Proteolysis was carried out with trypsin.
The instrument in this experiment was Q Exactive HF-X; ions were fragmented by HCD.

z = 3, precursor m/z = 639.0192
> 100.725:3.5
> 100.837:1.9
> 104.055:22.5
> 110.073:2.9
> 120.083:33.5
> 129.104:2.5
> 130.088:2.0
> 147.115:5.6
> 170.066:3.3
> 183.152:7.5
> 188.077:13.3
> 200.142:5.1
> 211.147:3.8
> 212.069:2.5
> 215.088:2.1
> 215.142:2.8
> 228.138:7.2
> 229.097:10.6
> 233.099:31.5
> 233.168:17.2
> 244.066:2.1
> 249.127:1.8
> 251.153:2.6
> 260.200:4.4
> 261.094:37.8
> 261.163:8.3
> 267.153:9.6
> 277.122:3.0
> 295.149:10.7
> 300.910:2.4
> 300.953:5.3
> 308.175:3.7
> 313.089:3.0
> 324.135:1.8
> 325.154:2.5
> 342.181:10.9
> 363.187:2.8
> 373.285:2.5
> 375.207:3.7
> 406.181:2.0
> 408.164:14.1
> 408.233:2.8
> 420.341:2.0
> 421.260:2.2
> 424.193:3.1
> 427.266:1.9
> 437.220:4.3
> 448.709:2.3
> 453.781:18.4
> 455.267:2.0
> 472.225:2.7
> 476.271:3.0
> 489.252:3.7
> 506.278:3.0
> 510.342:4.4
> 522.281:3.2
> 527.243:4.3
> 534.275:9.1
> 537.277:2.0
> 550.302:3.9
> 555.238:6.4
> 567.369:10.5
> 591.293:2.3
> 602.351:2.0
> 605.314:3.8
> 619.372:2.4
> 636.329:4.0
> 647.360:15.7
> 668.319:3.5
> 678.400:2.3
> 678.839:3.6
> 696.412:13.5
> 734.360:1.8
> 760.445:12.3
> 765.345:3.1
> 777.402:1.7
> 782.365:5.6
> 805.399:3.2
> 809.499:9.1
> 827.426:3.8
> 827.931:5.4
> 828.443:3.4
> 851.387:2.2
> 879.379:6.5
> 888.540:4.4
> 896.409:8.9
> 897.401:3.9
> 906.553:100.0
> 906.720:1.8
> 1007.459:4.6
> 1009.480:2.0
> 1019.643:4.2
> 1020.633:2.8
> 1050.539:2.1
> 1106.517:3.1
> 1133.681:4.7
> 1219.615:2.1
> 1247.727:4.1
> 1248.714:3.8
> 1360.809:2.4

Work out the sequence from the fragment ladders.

Precursor (3+) at m/z 639.0192: neutral mass 1914.036 Da.

From a start of water plus a proton (19.018), the y ions read from the C-terminal end:
y1 147.115: +128.097 = K
y2 260.200: +113.085 = L/I
y3 373.285: +113.085 = L/I
y4 510.342: +137.057 = H
y5 567.369: +57.027 = G
y6 696.412: +129.043 = E
y7 809.499: +113.087 = L/I
y8 906.553: +97.054 = P
y9 1019.643: +113.090 = L/I
y10 1133.681: +114.038 = N
y11 1247.727: +114.046 = N
y12 1360.809: +113.082 = L/I
MH+ exceeds the last y ion by 554.23, corresponding to a stretch of undetermined residues

Series: b; read from: N-terminus; start: a proton (1.007):
b2 261.094: +260.087 = a gap that fits E + M (order open)
b3 408.164: +147.070 = F
b4 555.238: +147.074 = F
b5 668.319: +113.081 = L/I
b6 782.365: +114.046 = N
b7 896.409: +114.044 = N

So far the sequence reads [260.087 Da]FFLNNLPLEGHLLK, with masses in place of the unread parts. Read L as L or I.

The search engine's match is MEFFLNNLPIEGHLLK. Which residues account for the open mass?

ME accounts for the 260.087 gap (calc. 260.083).
The whole peptide comes to 1914.007 Da, against 1914.036 measured.

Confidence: 0.99
Marked peaks: 906.553 (y8); 261.094 (b2); 120.083 (Imm-F); 233.099 (a2); 104.055 (Imm-M); 453.781 (y8 2+); 233.168 (internal-FL-CO); 647.360 (internal-PIEGHL); 408.164 (b3); 696.412 (y6); 342.181 (internal-LNN); 295.149 (internal-FF); 229.097 (internal-NN); 567.369 (y5); 267.153 (internal-FF-CO); 809.499 (y7); 534.275 (internal-PIEGH); 896.409 (b7); 261.163 (internal-FL); 183.152 (internal-LP-CO); 228.138 (internal-LN); 879.379 (b7-NH3); 555.238 (b4); 147.115 (y1); 782.365 (b6); 200.142 (internal-LN-CO); 1133.681 (y10); 888.540 (y8-H2O); 510.342 (y4); 260.200 (y2); 437.220 (internal-IEGH); 527.243 (a4); 1019.643 (y9); 1247.727 (y11); 211.147 (internal-LP); 489.252 (internal-FLNN); 375.207 (internal-FLN); 308.175 (internal-GHL); 668.319 (b5); 522.281 (internal-FFLN); 424.193 (internal-EFF); 765.345 (b6-NH3); 277.122 (internal-EF); 110.073 (Imm-H); 408.233 (internal-FFL); 251.153 (internal-HL); 373.285 (y3); 129.104 (y1-H2O); 1360.809 (y12); 678.400 (y6-H2O); 421.260 (internal-GHLL); 130.088 (y1-NH3); 537.277 (internal-EFFL); 406.181 (internal-EFF-H2O); 455.267 (internal-LNNL); 324.135 (internal-EGH); 249.127 (internal-EF-CO)